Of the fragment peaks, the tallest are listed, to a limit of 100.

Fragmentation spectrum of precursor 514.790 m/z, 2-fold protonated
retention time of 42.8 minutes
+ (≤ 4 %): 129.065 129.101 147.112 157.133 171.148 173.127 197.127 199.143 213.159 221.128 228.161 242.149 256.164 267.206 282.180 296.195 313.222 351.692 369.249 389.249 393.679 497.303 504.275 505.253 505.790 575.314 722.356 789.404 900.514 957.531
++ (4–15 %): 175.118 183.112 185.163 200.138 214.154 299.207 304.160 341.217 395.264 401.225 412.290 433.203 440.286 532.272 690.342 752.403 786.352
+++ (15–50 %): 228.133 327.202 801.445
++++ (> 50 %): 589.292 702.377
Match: AGVVLGVEER, very high, 99%
Modifications: none; Elemental formula: C44H77N13O15; Calculated monoisotopic mass: 1027.5662 Da; Bond coverage: 9 of 9; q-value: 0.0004; Neutral mass: 1027.565 Da; Order not fixed by the main ion series: none
Fragment matches: 129.07 b2+; 171.15 int(VV-CO); 175.12 y1+; 185.16 int(VL-CO); 199.14 int(VV); 200.14 a3+; 213.16 int(VL); 228.13 b3+; 256.16 int(GVV); 299.21 a4+; 304.16 y2+; 327.20 b4+; 351.69 y6++; 369.25 int(GVVL); 401.23 y7++; 412.29 a5+; 433.20 y3+; 440.29 b5+; 497.30 b6+; 532.27 y4+; 589.29 y5+; 702.38 y6+; 801.45 y7+; 900.51 y8+; 957.53 y9+

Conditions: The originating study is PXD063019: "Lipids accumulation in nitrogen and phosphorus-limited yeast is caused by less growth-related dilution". Species in the dataset: Yarrowia lipolytica and Rhodotorula toruloides. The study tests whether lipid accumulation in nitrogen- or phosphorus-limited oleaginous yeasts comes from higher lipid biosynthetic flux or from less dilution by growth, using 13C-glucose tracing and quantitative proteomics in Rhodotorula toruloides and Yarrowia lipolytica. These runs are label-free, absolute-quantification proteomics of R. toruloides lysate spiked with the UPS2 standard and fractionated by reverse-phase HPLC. Cryomilled cells lysed in SDS, reduced, NEM-alkylated, methanol-chloroform precipitated, UPS2 spiked, LysC/trypsin digested, medium-pH reverse-phase fractionated into 24 fractions; label-free DDA on nLC-1200 with Orbitrap Fusion Lumos, 90-min gradient. Conditions of this sample: strain: IFO0880; material: cells; method: label-free data-dependent acquisition, Orbitrap Fusion Lumos. Protein cleavage by trypsin. The spectra were recorded with HCD fragmentation.